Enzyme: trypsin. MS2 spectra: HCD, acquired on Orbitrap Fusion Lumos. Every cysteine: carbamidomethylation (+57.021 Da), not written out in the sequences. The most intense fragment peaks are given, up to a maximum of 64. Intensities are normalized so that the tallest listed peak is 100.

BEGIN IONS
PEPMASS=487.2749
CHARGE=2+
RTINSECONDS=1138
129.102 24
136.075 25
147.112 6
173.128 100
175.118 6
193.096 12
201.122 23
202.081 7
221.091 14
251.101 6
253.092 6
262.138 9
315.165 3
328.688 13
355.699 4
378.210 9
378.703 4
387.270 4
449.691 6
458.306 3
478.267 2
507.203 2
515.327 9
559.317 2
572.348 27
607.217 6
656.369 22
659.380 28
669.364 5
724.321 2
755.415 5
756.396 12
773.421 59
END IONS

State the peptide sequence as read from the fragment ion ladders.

The neutral mass calculated from the precursor m/z 487.2749 and charge 2+ is 972.535 Da.

y series, reading in from the C-terminus, initial value water plus a proton (19.018):
y1 175.118: +156.100 = R
y3 387.270: +212.152 = a gap that could be L/I + V
y4 458.306: +71.036 = A
y5 515.327: +57.021 = G
y6 572.348: +57.021 = G
y7 659.380: +87.032 = S
y8 773.421: +114.041 = N
Difference between MH+ and the last y ion: 200.12 = a gap that could be L/I + S, or T + V

b series | from N-terminus | start H+ (1.007):
b2 201.122: +200.115 = a gap that could be L/I + S, or T + V
b3 315.165: +114.043 = N

From these steps alone: [200.115]NSGGA[212.152]R.

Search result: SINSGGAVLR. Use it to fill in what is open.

Gap 200.115 -> SI (200.116)
Gap 212.152 -> VL (212.152)
Its calculated mass is 972.535 Da, and the precursor gives 972.535.

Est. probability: 0.99
Peak annotations: 175.118 y1, 387.270 y3, 458.306 y4, 515.327 y5, 572.348 y6, 659.380 y7, 773.421 y8, 201.122 b2, 315.165 b3, 755.415 y8-H2O, 756.396 y8-NH3, 378.210 y8-H2O^2, 378.703 y8-NH3^2, 173.128 a2, 478.267 precursor-H2O^2, 202.081 int. NS